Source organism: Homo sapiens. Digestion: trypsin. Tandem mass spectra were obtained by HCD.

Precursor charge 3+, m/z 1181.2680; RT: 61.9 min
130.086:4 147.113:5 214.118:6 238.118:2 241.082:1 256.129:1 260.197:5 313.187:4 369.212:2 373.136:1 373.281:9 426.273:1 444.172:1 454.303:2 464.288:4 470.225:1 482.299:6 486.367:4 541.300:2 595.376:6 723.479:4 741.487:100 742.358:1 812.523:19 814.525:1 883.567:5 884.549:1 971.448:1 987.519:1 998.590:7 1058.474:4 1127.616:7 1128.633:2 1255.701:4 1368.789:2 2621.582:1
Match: VNVLDSNDNSPAFAESSLALEIQEDAAPGTLLIK
Match probability: 99%
Close rivals: none
Mods: none
Formula: C154H249N39O56
Precursor mass error: -0.4 ppm
Intensity explained: 91%
Backbone bonds with an ion: 17 of 33
Organism: Homo sapiens
Measured neutral mass: 3540.782 Da
Identified fragments: [(147.113, "y1"), (260.197, "y2"), (373.281, "y3"), (486.367, "y4"), (741.487, "y7"), (812.523, "y8"), (883.567, "y9"), (998.590, "y10"), (1127.616, "y11"), (1255.701, "y12"), (1368.789, "y13"), (214.118, "b2"), (313.187, "b3"), (426.273, "b4"), (541.300, "b5"), (971.448, "b9"), (1058.474, "b10"), (130.086, "y1-NH3"), (723.479, "y7-H2O"), (238.118, "int. SPA-H2O"), (256.129, "int. SPA"), (369.212, "int. PGTL"), (373.136, "int. QED"), (444.172, "int. QEDA"), (482.299, "int. PGTLL")]